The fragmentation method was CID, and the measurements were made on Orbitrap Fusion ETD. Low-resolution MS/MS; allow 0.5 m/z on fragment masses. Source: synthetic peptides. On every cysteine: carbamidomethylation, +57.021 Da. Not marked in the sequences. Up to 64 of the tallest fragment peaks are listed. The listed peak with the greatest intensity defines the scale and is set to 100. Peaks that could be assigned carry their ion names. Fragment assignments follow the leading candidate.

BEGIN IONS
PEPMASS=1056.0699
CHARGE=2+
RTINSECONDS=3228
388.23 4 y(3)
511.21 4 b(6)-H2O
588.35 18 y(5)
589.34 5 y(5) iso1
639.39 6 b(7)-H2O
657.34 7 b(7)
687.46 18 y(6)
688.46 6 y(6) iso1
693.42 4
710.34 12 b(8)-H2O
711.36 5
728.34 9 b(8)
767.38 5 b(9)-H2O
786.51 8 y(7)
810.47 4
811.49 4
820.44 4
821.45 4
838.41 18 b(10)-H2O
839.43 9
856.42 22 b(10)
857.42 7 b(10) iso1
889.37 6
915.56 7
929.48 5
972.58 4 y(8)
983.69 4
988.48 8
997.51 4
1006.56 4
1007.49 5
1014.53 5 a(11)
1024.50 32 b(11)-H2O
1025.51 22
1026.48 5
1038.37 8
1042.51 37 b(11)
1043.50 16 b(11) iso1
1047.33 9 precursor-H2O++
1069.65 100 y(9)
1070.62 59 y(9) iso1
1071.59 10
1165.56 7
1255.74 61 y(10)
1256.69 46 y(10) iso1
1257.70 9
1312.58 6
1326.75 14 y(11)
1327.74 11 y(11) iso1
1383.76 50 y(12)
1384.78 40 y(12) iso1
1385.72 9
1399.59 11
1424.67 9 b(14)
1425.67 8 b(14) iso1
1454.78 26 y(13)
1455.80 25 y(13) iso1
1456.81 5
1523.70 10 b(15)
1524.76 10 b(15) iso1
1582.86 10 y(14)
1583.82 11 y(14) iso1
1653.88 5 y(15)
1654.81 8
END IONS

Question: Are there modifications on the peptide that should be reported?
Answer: Modifications to report: none.

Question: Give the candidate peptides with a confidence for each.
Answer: IGGTEAQAGAWPWVVSLQIK
Certainty: 99%

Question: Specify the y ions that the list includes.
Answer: y3, y5, y6, y7, y8, y9, y10, y11, y12, y13, y14 and y15.

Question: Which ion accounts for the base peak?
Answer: m/z 1069.65 = y(9); the last 9 residues (PWVVSLQIK), charge 1+.